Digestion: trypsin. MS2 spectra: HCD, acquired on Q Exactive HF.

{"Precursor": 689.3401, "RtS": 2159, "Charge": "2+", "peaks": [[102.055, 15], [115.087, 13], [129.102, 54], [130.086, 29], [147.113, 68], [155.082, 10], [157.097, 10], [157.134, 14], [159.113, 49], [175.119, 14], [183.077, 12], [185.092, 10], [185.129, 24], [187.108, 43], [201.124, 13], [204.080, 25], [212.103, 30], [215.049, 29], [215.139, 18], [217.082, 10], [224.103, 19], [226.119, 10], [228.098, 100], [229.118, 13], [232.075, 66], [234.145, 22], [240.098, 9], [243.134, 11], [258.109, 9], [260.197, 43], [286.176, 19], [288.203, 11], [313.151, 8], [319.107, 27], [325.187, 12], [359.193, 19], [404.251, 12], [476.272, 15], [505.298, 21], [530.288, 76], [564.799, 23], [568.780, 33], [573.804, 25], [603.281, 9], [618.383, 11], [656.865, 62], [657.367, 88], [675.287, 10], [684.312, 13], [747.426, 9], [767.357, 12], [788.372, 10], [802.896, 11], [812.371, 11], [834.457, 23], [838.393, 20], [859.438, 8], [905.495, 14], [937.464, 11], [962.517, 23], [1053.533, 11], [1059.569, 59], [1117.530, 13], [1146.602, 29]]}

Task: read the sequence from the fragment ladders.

The neutral mass calculated from the precursor m/z 689.3401 and charge 2+ is 1376.666 Da.

y ions: C-terminus first, starting mass water plus a proton (19.018):
y1 147.113: +128.095 = K
y2 234.145: +87.032 = S
y4 404.251: +170.106 = a gap (could be A + V, or G + L/I, in either order)
y5 505.298: +101.047 = T
y6 618.383: +113.085 = L/I
y7 747.426: +129.043 = E
y8 834.457: +87.031 = S
y9 905.495: +71.038 = A
y10 962.517: +57.022 = G
y11 1059.569: +97.052 = P
y12 1146.602: +87.033 = S
Intact peptide (MH+) less the final y ion: 231.07 = a gap (could be A + C(+57.02), in either order)

The b ladder begins at 1.007 (a proton) and is read from the N-terminus:
b2 232.075: +231.068 = a gap (could be A + C(+57.02), in either order)
b3 319.107: +87.032 = S

Combined: {231.068}SPGASELT{170.106}SK. These steps give only the mass of each gap. Read L as L or I.

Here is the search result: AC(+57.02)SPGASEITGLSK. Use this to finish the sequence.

Gap 231.068 -> AC(+57.02) (231.068)
Gap 170.106 -> GL (170.106)
The whole peptide comes to 1376.661 Da, against 1376.666 measured.

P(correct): 99%
Assignments:
  102.055 imm(E)
  129.102 y_1-H2O
  130.086 y_1-NH3
  147.113 y_1
  204.080 a_2
  226.119 internal-PGA
  232.075 b_2
  234.145 y_2
  313.151 internal-SPGA
  319.107 b_3
  359.193 internal-TGLS
  404.251 y_4
  505.298 y_5
  530.288 y_11^2
  564.799 y_12-H2O^2
  573.804 y_12^2
  618.383 y_6
  747.426 y_7
  834.457 y_8
  905.495 y_9
  962.517 y_10
  1059.569 y_11
  1146.602 y_12
Another precursor seems to contribute: RQQM(+15.99)DLISELK, charge 2, m/z 688.86; its peaks: y_2 260.197, y_4 476.272, b_5 675.287, b_6 788.372, b_9 1117.530